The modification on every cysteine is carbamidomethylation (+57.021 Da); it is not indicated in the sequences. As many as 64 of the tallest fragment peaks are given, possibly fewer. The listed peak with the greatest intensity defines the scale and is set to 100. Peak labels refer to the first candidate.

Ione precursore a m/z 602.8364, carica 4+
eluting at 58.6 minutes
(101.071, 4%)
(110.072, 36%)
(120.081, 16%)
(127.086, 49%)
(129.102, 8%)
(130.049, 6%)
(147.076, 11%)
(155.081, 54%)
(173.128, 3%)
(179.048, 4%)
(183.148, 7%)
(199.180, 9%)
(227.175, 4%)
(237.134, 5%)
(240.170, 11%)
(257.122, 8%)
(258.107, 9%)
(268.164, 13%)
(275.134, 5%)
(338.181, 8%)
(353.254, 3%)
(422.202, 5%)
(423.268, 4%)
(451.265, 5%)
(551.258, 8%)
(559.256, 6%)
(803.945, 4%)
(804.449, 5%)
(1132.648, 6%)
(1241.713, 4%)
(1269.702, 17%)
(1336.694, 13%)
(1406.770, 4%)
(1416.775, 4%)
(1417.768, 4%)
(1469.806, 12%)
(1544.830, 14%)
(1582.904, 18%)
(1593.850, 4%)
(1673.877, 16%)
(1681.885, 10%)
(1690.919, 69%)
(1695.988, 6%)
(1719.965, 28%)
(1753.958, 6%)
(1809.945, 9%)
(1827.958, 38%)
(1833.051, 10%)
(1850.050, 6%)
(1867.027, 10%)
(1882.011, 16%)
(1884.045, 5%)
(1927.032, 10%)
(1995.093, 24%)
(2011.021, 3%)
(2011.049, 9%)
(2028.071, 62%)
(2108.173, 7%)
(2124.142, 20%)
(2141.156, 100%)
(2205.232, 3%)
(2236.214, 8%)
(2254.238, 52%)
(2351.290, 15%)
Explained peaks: 101.071 = immonium Q | 110.072 = immonium H | 120.081 = immonium F | 127.086 = a2+ | 130.049 = y1-NH3+ | 147.076 = y1+ | 155.081 = b2+ | 199.180 = internal-II-CO | 227.175 = internal-II | 237.134 = internal-VH | 240.170 = a3+ | 257.122 = y2-H2O+ | 258.107 = y2-NH3+ | 268.164 = b3+ | 275.134 = y2+ | 338.181 = internal-TVH | 422.202 = y3+ | 451.265 = internal-ITVH | 559.256 = y4+ | 1593.850 = y12+ | 1673.877 = y13-NH3+ | 1719.965 = b15-NH3+ | 1809.945 = y14-H2O+ | 1827.958 = y14+ | 1850.050 = b16+ | 1927.032 = y15+ | 2011.049 = y16-NH3+ | 2028.071 = y16+ | 2124.142 = y17-NH3+ | 2141.156 = y17+ | 2236.214 = y18-H2O+ | 2254.238 = y18+ | 2351.290 = y19+
First choice: GPIITVHPKEIRTFFIHFQQ
Posterior probability: 0.99
PTMs: none | Chemical formula: C115H174N30O27 | Precursor error: +0.0 ppm | Explained intensity: 67% | Bond coverage: 11 of 19 | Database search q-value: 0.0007 | Protein match: Epididymis-specific alpha-mannosidase (MAN2B2, Q9Y2E5) | Location: 989-1008 | Organism: Homo sapiens

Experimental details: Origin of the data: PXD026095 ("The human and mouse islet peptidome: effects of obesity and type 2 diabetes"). Species listed for the study: Homo sapiens and Mus musculus. Protease treatment was omitted before the peptides were measured. Mass spectrometer used: Q Exactive.